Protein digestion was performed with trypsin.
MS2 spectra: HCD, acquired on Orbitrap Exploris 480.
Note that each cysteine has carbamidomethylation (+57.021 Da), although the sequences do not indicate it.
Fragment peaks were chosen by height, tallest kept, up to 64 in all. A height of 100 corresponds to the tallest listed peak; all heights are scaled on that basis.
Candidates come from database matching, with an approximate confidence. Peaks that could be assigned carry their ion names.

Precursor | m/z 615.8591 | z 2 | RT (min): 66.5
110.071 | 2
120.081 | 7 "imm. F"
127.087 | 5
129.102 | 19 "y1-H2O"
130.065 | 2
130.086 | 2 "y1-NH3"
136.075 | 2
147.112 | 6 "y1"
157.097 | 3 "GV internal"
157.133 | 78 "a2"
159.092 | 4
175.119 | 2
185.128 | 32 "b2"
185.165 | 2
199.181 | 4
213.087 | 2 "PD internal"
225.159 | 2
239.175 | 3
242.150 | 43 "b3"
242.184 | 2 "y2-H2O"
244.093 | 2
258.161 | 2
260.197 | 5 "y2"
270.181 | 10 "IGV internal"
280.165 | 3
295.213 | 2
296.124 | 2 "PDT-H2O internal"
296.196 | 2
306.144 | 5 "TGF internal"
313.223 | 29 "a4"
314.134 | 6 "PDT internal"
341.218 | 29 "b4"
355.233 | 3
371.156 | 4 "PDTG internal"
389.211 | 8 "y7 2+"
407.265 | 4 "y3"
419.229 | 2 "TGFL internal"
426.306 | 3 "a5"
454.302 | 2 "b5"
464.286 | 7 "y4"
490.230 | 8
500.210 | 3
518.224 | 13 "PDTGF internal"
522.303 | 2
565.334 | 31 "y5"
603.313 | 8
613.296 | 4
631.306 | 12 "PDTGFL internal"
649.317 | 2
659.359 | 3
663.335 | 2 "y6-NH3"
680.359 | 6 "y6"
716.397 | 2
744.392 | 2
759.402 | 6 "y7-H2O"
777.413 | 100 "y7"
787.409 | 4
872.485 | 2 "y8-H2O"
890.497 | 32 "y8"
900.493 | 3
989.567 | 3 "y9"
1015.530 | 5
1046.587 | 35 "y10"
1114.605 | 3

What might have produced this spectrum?
AIGVIPDTGFLK (0.99)